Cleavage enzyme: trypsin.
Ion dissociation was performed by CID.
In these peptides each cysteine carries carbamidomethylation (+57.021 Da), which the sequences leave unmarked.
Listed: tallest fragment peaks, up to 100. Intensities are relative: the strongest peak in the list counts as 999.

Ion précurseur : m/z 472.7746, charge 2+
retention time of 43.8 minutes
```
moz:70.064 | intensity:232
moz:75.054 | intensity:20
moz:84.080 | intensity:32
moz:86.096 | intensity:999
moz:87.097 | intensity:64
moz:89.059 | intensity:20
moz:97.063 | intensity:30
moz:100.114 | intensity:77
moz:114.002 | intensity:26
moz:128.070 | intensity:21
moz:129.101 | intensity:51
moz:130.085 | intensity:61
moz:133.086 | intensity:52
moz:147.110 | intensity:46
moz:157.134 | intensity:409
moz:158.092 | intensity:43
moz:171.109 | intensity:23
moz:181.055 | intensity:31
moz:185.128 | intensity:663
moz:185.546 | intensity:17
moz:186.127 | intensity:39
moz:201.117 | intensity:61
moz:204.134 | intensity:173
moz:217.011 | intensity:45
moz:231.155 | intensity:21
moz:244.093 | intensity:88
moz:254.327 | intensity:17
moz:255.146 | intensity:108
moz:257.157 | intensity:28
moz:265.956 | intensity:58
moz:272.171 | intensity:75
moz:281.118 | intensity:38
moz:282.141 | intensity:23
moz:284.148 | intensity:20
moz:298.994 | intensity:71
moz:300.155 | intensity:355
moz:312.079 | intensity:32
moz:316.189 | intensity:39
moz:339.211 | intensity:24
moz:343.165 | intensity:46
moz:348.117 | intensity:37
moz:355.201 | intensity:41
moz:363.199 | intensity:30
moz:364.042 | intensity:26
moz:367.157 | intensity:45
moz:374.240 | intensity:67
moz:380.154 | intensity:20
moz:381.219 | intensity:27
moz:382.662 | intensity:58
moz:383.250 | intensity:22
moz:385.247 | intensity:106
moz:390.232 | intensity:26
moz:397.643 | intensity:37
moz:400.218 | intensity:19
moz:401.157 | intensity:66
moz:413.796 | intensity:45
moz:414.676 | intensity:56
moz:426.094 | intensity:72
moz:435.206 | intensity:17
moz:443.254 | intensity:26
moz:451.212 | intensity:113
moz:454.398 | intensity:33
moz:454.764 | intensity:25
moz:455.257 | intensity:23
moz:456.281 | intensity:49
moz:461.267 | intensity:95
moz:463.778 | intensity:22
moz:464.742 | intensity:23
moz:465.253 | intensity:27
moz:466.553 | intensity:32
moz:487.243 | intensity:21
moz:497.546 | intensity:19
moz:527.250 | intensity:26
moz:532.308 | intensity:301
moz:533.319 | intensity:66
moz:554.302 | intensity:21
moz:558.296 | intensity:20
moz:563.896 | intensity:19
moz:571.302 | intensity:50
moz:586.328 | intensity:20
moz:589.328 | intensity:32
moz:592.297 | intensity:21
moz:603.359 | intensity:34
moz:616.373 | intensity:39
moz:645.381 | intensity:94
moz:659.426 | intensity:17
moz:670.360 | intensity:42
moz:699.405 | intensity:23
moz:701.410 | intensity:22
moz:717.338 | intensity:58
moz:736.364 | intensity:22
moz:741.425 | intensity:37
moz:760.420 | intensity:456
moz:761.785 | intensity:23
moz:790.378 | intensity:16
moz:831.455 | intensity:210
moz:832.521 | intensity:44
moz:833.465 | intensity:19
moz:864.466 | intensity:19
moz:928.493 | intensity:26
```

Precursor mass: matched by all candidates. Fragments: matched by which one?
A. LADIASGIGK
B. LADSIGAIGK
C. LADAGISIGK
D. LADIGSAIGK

Which one? A, LADIASGIGK.

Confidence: 99%
Annotation:
| m/z | ion |
|---|---|
| 84.080 | imm K-NH3 |
| 86.096 | imm L/I |
| 129.101 | y1-H2O |
| 130.085 | y1-NH3 |
| 157.134 | a2 |
| 185.128 | b2 |
| 204.134 | y2 |
| 282.141 | b3-H2O |
| 300.155 | b3 |
| 374.240 | y4 |
| 443.254 | y5-H2O |
| 461.267 | y5 |
| 532.308 | y6 |
| 571.302 | b6 |
| 645.381 | y7 |
| 741.425 | b8 |
| 760.420 | y8 |
| 831.455 | y9 |